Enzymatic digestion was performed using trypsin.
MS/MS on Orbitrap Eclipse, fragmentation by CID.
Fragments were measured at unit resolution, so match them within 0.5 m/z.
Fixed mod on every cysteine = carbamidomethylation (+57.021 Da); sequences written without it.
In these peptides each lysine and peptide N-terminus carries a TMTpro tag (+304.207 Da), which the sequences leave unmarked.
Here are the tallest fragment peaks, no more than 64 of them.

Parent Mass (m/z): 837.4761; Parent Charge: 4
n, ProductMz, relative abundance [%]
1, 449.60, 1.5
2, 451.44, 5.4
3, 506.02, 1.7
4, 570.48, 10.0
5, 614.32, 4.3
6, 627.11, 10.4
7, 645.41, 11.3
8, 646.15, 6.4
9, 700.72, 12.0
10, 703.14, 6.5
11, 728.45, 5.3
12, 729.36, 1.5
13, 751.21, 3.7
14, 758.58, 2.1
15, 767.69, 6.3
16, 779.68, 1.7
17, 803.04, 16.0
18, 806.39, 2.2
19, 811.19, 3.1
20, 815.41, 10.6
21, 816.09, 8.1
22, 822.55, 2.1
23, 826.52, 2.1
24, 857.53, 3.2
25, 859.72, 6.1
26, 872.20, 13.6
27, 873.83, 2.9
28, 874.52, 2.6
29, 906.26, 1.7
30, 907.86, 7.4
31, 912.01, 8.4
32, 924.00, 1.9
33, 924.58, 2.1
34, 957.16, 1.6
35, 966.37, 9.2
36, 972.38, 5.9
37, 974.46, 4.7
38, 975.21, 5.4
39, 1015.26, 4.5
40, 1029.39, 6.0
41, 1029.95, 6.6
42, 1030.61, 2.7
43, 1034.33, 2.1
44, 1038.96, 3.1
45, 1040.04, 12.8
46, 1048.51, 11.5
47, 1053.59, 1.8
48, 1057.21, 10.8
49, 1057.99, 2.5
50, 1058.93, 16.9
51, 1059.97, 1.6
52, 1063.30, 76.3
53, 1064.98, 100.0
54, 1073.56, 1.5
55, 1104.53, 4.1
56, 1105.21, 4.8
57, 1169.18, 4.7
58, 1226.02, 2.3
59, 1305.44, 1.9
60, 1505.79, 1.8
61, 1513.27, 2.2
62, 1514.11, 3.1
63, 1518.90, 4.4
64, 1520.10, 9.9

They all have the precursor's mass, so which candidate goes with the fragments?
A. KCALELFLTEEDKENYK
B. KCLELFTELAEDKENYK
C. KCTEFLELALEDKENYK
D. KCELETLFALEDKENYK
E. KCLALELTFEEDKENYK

B - KCLELFTELAEDKENYK.

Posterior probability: 99%
Peak annotations: [(451.44, "y1"), (570.48, "b4²⁺"), (614.32, "y2"), (627.11, "b5²⁺"), (645.41, "y5²⁺"), (700.72, "b6²⁺"), (703.14, "y6²⁺"), (728.45, "y3"), (729.36, "y3 iso1"), (803.04, "y8²⁺"), (815.41, "b8²⁺"), (857.53, "y4"), (859.72, "y9²⁺"), (872.20, "b9²⁺"), (907.86, "b10²⁺"), (912.01, "b15³⁺"), (966.37, "b16³⁺"), (972.38, "b11²⁺"), (974.46, "y11²⁺"), (1048.51, "y12²⁺"), (1104.53, "y13²⁺"), (1169.18, "y14²⁺")]